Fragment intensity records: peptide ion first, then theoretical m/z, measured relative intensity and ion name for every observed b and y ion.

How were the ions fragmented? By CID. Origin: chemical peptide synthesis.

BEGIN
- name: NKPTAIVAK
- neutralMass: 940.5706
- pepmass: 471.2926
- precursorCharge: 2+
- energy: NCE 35
m/e	norm. int.	Ion
243.145	8	b2
350.224	2	y7++
398.240	1	b8++
414.271	3	y8++
602.387	1	y6
699.440	100	y7
724.435	2	b7
795.472	3	b8
END

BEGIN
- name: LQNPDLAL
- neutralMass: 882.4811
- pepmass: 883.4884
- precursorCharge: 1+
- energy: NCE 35
m/e	norm. int.	Ion
356.193	3	b3
528.303	54	y5
568.273	7	b5
642.346	35	y6
681.357	57	b6
752.394	100	b7
770.404	2	y7
END

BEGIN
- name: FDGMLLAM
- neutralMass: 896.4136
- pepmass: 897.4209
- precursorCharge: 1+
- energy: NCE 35
m/e	norm. int.	Ion
320.124	1	b3
447.264	7	y4
451.165	1	b4
564.249	21	b5
578.304	1	y5
635.326	20	y6
677.333	69	b6
748.370	100	b7
END

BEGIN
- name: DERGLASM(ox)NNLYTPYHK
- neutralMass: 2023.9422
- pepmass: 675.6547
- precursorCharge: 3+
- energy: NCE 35
m/e	norm. int.	Ion
284.172	3	y2
323.171	1	y5++
401.178	4	b3
404.703	4	y6++
438.698	2	b8++
447.235	3	y3
458.199	1	b4
461.245	3	y7++
495.719	6	b9++
518.267	3	y8++
544.288	56	y4
552.741	41	b10++
571.283	12	b5
575.288	3	y9++
609.283	83	b11++
642.321	36	b6
645.336	48	y5
648.806	28	y10++
690.814	4	b12++
692.322	7	y11++
727.840	7	y12++
729.353	9	b7
741.338	9	b13++
784.382	3	y13++
808.399	100	y6
812.893	3	y14++
871.396	2	b15++
876.388	14	b8
921.483	23	y7
939.926	13	b16++
990.431	5	b9
1035.526	5	y8
1104.474	10	b10
1149.569	3	y9
1217.558	6	b11
1481.669	1	b13
END